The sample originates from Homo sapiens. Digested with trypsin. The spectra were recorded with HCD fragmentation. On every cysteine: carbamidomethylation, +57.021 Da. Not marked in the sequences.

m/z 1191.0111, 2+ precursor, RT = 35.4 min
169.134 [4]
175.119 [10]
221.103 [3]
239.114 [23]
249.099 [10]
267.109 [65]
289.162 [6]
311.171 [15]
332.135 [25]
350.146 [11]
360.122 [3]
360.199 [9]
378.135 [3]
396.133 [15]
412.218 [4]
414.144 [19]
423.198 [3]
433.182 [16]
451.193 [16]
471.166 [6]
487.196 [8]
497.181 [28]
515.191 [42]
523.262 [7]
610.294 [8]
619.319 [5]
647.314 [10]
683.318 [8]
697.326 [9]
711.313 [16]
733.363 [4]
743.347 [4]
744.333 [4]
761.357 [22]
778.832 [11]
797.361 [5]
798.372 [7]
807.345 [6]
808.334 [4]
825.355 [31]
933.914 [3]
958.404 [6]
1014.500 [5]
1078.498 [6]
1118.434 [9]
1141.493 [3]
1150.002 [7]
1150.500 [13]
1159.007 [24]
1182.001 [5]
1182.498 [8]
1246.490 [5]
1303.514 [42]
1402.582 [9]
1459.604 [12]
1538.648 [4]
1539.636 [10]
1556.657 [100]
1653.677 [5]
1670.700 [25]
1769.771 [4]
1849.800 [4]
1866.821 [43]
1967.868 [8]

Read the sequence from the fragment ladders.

Given a precursor m/z of 1191.0111 and a charge of 2+, the neutral mass equals 2380.008 Da.

y ions in order from the C-terminus, measured from water plus a proton (19.018):
y1 175.119: +156.101 = R
y2 289.162: +114.043 = N
y3 360.199: +71.037 = A
y4 523.262: +163.063 = Y
y5 610.294: +87.032 = S
y6 697.326: +87.032 = S
y7 798.372: +101.046 = T
y8 958.404: +160.032 = C(+57.02)
y9 1118.434: +160.030 = C(+57.02)
y10 1246.490: +128.056 = Q
y11 1303.514: +57.024 = G
y12 1402.582: +99.068 = V
y13 1459.604: +57.022 = G
y14 1556.657: +97.053 = P
y15 1670.700: +114.043 = N
y16 1769.771: +99.071 = V
y17 1866.821: +97.050 = P
y18 1967.868: +101.047 = T
From the final y ion to the whole peptide (MH+): 413.15 = an open gap

Starting from a proton (1.007), the b series reads from the N-terminus:
b2 267.109: +266.102 = a mass that would fit E + H
b3 414.144: +147.035 = M(+15.99)
b4 515.191: +101.047 = T
b6 711.313: +196.122 = a mass that would fit P + V
b7 825.355: +114.042 = N
b? 1078.498: +253.143 = a mass that would fit P + R

Partial sequence: {266.102}M(+15.99)TPVNPGVGQCCTSSYANR.

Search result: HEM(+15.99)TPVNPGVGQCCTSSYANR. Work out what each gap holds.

The gap of 266.102 is HE, calculated 266.102.
The peptide's calculated mass is 2379.999 Da.

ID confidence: almost certain, 99%
Fragment annotation: 175.119 = y1; 239.114 = a2; 249.099 = b2-H2O; 267.109 = b2; 289.162 = y2; 311.171 = int. PVN; 350.146 = b3-CH4SO; 360.122 = int. EM(+15.99)T-H2O; 360.199 = y3; 378.135 = int. EM(+15.99)T; 396.133 = b3-H2O; 412.218 = int. TPVN; 414.144 = b3; 451.193 = b4-CH4SO; 487.196 = a4; 497.181 = b4-H2O; 515.191 = b4; 523.262 = y4; 610.294 = y5; 647.314 = b6-CH4SO; 683.318 = a6; 697.326 = y6; 711.313 = b6; 761.357 = b7-CH4SO; 778.832 = y14²⁺; 797.361 = a7; 798.372 = y7; 807.345 = b7-H2O; 808.334 = b7-NH3; 825.355 = b7; 933.914 = y17²⁺; 958.404 = y8; 1014.500 = b10-CH4SO; 1078.498 = b10; 1118.434 = y9; 1159.007 = p-CH4SO²⁺; 1182.001 = p-H2O²⁺; 1182.498 = p-NH3²⁺; 1246.490 = y10; 1303.514 = y11; 1402.582 = y12; 1459.604 = y13; 1538.648 = y14-H2O; 1539.636 = y14-NH3; 1556.657 = y14; 1653.677 = y15-NH3; 1670.700 = y15; 1769.771 = y16; 1849.800 = y17-NH3; 1866.821 = y17; 1967.868 = y18